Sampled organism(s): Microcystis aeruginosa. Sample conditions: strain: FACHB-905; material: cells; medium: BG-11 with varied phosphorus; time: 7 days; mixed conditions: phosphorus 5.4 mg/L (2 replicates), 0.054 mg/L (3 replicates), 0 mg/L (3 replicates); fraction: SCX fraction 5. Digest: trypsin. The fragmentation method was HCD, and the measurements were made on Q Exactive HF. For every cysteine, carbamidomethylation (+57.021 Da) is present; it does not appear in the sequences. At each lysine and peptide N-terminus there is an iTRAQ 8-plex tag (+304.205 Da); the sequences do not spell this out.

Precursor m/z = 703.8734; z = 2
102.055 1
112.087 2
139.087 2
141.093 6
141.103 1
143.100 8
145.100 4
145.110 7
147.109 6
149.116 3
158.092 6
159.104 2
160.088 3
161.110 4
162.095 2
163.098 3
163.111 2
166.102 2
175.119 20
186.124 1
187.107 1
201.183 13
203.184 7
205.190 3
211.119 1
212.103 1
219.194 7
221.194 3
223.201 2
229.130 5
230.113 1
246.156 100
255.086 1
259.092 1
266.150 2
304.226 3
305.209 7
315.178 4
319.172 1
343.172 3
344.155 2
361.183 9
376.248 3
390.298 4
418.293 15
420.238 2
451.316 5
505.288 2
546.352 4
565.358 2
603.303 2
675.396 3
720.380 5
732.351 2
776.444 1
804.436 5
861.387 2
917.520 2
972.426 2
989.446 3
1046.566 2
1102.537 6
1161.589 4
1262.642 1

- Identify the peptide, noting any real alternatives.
  IQEELEN[Deamidated]AR [0.99]

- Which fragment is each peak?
  imm. E = 102.055; imm. R-NH3 = 112.087; y1-NH3 = 158.092; y1 = 175.119; y2-NH3 = 229.130; y2 = 246.156; EE internal = 259.092; intact tag = 305.209; y3-H2O = 343.172; y3-NH3 = 344.155; y3 = 361.183; a1 = 390.298; b1 = 418.293; b2 = 546.352; y5 = 603.303; b3 = 675.396; y6 = 732.351; a4 = 776.444; b4 = 804.436; y7 = 861.387; b5 = 917.520; y8-NH3 = 972.426; y8 = 989.446; b6 = 1046.566; b7 = 1161.589

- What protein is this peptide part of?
  CP12 polypeptide (MAE_42295, B3DFA1), residues 8 to 16.

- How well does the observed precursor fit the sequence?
  Referenced to the computed m/z of 703.8751, the error is -2.4 ppm.